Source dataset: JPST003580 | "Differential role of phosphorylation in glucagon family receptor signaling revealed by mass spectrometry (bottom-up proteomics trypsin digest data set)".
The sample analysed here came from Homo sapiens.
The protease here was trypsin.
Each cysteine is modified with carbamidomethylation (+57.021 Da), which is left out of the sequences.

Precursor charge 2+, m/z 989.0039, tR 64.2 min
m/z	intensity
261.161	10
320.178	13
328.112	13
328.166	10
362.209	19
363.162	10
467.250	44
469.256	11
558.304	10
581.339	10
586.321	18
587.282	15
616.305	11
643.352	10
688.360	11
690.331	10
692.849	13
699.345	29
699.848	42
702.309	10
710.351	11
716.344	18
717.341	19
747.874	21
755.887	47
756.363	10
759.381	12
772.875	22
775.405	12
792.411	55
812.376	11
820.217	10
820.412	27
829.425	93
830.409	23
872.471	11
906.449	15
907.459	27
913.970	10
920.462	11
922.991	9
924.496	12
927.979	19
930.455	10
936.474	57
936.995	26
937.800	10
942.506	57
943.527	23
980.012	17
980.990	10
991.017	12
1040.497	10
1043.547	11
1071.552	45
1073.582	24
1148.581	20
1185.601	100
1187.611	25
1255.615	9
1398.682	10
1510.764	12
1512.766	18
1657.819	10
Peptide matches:
1) KLSEEEILENPDLFLTS: 0.99
Chemical formula: C88H141N19O32; Precursor mass error: -2.9 ppm; Intensity explained: 58%; Backbone bonds with an ion: 9 of 16; Protein match: Reticulocalbin-2 (RCN2, Q14257); Protein's organism: Homo sapiens; Measured neutral mass: 1975.993 Da; Residues whose order the peaks leave open: K1-E6, P11-D12, L15-T16
Fragment annotation:
- y3, 320.178
- y4, 467.250
- y7, 792.411
- y8, 906.449
- y10, 1148.581
- b6, 716.344
- b7, 829.425
- b8, 942.506
- b9, 1071.552
- b10, 1185.601
- b12²⁺, 699.345
- b13, 1510.764
- b13²⁺, 755.887
- b14, 1657.819
- b16²⁺, 936.474
- b8-H2O, 924.496
- b12-H2O²⁺, 690.331
- b14-H2O²⁺, 820.412
- b16-NH3²⁺, 927.979
- p-H2O²⁺, 980.012
- int. LF, 261.161
- int. PDLFL, 586.321
- b12²⁺ 13C, 699.848